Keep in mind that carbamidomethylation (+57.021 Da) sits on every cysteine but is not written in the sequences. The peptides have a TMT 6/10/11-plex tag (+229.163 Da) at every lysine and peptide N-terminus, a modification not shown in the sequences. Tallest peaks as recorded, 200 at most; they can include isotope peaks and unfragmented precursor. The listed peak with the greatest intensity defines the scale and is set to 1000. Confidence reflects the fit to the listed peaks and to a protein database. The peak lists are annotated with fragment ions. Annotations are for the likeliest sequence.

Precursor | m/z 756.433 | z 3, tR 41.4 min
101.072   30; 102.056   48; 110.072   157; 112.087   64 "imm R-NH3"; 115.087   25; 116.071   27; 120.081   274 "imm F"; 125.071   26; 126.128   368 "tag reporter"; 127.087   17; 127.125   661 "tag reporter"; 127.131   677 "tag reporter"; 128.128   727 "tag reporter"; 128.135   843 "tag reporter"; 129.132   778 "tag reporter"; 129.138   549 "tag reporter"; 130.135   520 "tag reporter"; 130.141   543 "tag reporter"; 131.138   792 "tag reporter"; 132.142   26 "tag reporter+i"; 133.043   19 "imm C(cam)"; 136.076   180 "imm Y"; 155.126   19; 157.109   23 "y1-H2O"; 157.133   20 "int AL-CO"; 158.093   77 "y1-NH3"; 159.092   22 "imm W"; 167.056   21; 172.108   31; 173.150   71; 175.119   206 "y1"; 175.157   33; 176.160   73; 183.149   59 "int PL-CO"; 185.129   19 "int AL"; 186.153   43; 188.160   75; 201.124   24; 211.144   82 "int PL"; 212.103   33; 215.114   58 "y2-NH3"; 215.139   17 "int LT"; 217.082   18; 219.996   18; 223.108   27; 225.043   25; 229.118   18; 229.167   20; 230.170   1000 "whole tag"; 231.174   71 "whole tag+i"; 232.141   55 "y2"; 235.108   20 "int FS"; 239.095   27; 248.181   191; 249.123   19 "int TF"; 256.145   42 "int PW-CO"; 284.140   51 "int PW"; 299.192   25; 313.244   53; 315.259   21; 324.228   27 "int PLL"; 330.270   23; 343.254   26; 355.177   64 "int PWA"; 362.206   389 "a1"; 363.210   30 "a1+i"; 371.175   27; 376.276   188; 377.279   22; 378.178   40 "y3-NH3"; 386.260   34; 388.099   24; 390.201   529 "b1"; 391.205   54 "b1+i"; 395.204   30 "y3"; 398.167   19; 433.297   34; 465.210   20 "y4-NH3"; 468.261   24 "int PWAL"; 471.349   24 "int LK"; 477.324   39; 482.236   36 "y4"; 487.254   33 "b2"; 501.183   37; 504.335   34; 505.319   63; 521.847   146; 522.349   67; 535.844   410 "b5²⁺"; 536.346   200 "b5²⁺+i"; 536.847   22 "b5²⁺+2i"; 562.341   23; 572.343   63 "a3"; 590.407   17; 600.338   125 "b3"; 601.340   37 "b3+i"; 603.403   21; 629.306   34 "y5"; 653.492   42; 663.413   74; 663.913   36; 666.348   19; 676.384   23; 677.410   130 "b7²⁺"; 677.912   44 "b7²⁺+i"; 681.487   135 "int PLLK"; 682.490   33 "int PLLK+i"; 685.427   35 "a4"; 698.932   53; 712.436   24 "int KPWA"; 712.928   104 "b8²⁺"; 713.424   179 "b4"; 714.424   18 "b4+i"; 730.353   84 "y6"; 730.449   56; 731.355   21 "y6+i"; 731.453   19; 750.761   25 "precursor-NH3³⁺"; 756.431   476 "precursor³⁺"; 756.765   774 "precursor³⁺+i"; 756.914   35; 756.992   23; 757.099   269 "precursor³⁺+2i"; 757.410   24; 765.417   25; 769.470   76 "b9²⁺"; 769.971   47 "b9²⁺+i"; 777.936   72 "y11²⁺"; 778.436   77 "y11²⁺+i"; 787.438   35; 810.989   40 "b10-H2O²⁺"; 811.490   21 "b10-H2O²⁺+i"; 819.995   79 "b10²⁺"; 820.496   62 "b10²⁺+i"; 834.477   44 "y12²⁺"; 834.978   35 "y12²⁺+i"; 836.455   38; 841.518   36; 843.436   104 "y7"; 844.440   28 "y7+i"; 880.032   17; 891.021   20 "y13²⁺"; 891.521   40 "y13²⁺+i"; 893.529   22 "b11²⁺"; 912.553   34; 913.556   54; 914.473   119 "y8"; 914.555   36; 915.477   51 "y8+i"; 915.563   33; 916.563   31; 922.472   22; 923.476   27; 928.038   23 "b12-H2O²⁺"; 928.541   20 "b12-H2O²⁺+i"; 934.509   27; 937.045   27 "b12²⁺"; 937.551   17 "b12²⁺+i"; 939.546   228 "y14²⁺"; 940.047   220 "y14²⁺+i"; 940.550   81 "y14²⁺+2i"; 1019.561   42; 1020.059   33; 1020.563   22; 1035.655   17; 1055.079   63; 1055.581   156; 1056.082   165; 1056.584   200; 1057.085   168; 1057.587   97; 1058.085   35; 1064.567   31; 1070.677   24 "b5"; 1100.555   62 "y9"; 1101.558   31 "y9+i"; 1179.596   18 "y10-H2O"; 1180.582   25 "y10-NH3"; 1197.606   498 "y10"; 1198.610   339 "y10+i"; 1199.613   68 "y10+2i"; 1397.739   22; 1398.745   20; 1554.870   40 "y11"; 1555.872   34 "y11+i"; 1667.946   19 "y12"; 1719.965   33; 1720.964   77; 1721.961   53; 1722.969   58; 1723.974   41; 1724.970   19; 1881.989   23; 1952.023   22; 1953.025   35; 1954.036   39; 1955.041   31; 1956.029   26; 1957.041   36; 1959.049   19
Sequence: CPLLKPWALTFSYGR
Confidence in the match: confident
Not ruled out: none
Theoretical neutral mass: 2266.2702 Da
Bonds covered: 14 of 14
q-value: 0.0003
Taxon: Homo sapiens
Order not fixed by the main ion series: none
Another precursor seems to contribute: LCYVALDFEQEM[Oxidation]ATAASSSSLEK/4 at m/z 756.88, with 376.276 (y1), 505.319 (y2), 666.348 (b3), 765.417 (b4), 836.455 (b5), 1064.567 (b7)

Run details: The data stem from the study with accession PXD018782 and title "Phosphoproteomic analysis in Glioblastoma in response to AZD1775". Sampled organism(s): Homo sapiens. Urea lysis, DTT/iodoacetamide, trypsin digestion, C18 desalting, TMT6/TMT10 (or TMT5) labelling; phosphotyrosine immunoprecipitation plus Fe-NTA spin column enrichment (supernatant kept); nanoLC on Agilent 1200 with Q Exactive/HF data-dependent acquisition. The proteins underwent trypsin digestion. Fragmentation method: HCD.